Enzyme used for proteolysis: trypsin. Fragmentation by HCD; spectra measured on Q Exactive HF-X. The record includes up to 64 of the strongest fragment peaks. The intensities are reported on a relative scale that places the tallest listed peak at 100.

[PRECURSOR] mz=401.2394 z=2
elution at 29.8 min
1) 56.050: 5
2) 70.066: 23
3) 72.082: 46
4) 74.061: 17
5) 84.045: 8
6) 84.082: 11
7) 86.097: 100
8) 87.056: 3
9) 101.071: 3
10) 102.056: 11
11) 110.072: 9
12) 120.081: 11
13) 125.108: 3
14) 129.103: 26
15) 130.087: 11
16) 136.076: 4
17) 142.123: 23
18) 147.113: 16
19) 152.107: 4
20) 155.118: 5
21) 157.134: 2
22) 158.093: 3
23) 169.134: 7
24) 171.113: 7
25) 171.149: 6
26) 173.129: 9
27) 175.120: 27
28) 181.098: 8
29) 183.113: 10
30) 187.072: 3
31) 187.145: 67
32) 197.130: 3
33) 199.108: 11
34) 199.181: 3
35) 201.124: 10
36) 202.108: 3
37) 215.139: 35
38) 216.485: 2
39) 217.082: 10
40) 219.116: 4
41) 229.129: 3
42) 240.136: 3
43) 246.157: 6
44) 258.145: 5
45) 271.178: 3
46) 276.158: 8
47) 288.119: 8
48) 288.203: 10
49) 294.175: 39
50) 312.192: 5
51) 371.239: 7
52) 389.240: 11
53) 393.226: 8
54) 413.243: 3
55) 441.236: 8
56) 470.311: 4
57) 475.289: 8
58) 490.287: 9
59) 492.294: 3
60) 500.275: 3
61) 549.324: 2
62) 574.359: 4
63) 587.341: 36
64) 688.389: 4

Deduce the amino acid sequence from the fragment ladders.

Precursor m/z 401.2394, charge 2+, neutral mass 800.464 Da.

y ladder as read from the C-terminus, with water plus a proton (19.018) as the base:
y1 147.113: +128.095 = K
y2 276.158: +129.045 = E
y3 389.240: +113.082 = L/I
y4 490.287: +101.047 = T
y5 587.341: +97.054 = P
y6 688.389: +101.048 = T
Gap between the last y ion and the whole peptide (MH+): 113.08 = L/I

Beginning at a proton (1.007), read the b ions from the N-terminus:
b2 215.139: +214.132 = possibly L/I + T
b3 312.192: +97.053 = P
b4 413.243: +101.051 = T
Step from the last b ion to MH+ less water: 370.22 = a gap that this step does not resolve

We match the spectrum to ITPTLEK, calculated mass 800.464 Da. Note that the steps do not separate L from I.

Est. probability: 0.99
Fragment annotation: 70.066 [immonium P] | 74.061 [immonium T] | 84.045 [immonium E-H2O] | 84.082 [immonium K-NH3] | 86.097 [immonium L/I] | 102.056 [immonium E] | 129.103 [y1-H2O] | 130.087 [y1-NH3] | 147.113 [y1] | 171.113 [int(TP-CO)] | 181.098 [int(TP-H2O)] | 187.145 [a2] | 197.130 [b2-H2O] | 199.108 [int(TP)] | 215.139 [b2] | 258.145 [y2-H2O] | 276.158 [y2] | 294.175 [y5++] | 312.192 [b3] | 389.240 [y3] | 413.243 [b4] | 441.236 [int(PTLE)] | 490.287 [y4] | 587.341 [y5] | 688.389 [y6]